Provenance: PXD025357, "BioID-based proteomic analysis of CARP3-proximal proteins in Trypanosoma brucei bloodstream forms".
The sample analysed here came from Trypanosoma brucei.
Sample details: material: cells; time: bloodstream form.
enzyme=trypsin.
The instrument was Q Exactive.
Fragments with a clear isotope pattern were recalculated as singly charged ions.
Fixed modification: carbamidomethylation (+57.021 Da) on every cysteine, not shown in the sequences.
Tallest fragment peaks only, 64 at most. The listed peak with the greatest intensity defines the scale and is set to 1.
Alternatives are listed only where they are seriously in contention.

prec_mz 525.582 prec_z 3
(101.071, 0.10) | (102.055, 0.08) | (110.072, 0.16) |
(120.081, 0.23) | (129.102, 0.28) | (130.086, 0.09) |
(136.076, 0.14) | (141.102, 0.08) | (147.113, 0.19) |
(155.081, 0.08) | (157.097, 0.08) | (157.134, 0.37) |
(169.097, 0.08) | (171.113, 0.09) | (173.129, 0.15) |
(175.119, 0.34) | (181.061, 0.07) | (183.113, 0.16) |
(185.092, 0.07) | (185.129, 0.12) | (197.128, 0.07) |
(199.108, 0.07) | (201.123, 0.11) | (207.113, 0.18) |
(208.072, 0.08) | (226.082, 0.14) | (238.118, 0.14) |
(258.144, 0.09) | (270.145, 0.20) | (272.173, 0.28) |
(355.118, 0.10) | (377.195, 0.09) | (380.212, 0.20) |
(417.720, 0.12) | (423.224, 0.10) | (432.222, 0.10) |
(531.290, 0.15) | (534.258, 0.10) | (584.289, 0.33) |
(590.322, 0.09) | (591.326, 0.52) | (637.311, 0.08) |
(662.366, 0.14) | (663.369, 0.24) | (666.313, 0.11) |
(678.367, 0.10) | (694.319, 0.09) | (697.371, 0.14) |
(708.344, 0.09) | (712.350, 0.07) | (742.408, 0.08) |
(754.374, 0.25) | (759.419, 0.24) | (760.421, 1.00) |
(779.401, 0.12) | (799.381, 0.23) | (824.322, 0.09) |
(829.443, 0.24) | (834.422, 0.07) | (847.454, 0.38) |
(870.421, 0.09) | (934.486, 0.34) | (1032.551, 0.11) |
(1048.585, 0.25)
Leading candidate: ALSFGDNASQSNAHR (good, 90%)
Theoretical neutral mass: 1573.7233 Da
Backbone bonds with an ion: 6 of 14
Source protein: EF-hand domain-containing protein (Tb03.1J15.750, Q57XV3)
Organism: Trypanosoma brucei
Order not fixed by the main ion series: A1-L2, S3-N7, S11-H14
Ion assignments:
(101.071, 0.10) <imm Q> | (102.055, 0.08) <?> | (110.072, 0.16) <imm H> |
(120.081, 0.23) <imm F> | (129.102, 0.28) <?> | (130.086, 0.09) <?> |
(136.076, 0.14) <?> | (141.102, 0.08) <?> | (147.113, 0.19) <?> |
(155.081, 0.08) <?> | (157.097, 0.08) <?> | (157.134, 0.37) <a2+> |
(169.097, 0.08) <?> | (171.113, 0.09) <?> | (173.129, 0.15) <?> |
(175.119, 0.34) <y1+> | (181.061, 0.07) <?> | (183.113, 0.16) <?> |
(185.092, 0.07) <?> | (185.129, 0.12) <b2+> | (197.128, 0.07) <?> |
(199.108, 0.07) <?> | (201.123, 0.11) <?> | (207.113, 0.18) <?> |
(208.072, 0.08) <?> | (226.082, 0.14) <?> | (238.118, 0.14) <?> |
(258.144, 0.09) <?> | (270.145, 0.20) <?> | (272.173, 0.28) <?> |
(355.118, 0.10) <?> | (377.195, 0.09) <?> | (380.212, 0.20) <?> |
(417.720, 0.12) <?> | (423.224, 0.10) <?> | (432.222, 0.10) <?> |
(531.290, 0.15) <?> | (534.258, 0.10) <?> | (584.289, 0.33) <y5+> |
(590.322, 0.09) <?> | (591.326, 0.52) <?> | (637.311, 0.08) <?> |
(662.366, 0.14) <?> | (663.369, 0.24) <?> | (666.313, 0.11) <?> |
(678.367, 0.10) <?> | (694.319, 0.09) <?> | (697.371, 0.14) <?> |
(708.344, 0.09) <?> | (712.350, 0.07) <y6+> | (742.408, 0.08) <?> |
(754.374, 0.25) <?> | (759.419, 0.24) <?> | (760.421, 1.00) <?> |
(779.401, 0.12) <?> | (799.381, 0.23) <y7+> | (824.322, 0.09) <?> |
(829.443, 0.24) <?> | (834.422, 0.07) <?> | (847.454, 0.38) <?> |
(870.421, 0.09) <y8+> | (934.486, 0.34) <?> | (1032.551, 0.11) <?> |
(1048.585, 0.25) <?>